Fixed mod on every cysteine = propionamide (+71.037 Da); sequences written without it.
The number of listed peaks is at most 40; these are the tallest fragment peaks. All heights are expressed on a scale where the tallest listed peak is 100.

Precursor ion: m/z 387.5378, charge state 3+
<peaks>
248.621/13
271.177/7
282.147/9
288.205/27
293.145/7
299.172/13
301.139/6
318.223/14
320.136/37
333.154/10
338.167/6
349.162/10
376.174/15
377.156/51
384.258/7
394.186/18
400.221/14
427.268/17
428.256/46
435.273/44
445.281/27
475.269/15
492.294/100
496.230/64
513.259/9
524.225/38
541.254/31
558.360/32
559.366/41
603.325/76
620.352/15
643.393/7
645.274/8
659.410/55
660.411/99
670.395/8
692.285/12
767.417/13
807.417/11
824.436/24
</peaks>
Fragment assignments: y(2)+ (288.205); y(3)+ (435.273); y(4)+ (492.294); y(5)+ (620.352); y(6)+ (767.417); y(7)+ (824.436); b(4)+ (394.186); b(5)+ (541.254); y(2)-NH3+ (271.177); y(4)-NH3+ (475.269); y(5)-NH3+ (603.325); y(7)-NH3+ (807.417); b(3)-NH3+ (320.136); b(4)-H2O+ (376.174); b(4)-NH3+ (377.156); b(5)-NH3+ (524.225); a(5)+ (513.259)
First choice: QAHGFQGFLR
Probability correct: 99%
Elemental formula: C53H77N17O13
Monoisotopic mass: 1159.5887 Da
Bonds covered: 6 of 9
From protein: Spectrin beta chain, non-erythrocytic 2 (SPTBN2, O15020)
Protein positions: 1170-1179
Peptide ends: one end was not made by the enzyme

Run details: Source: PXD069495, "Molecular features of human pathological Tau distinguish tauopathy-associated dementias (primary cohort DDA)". Sample from Homo sapiens. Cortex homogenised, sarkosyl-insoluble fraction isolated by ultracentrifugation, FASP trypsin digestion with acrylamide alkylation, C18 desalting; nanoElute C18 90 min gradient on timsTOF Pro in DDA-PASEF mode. Enzymatic digestion was performed using trypsin. Recorded on timsTOF Pro.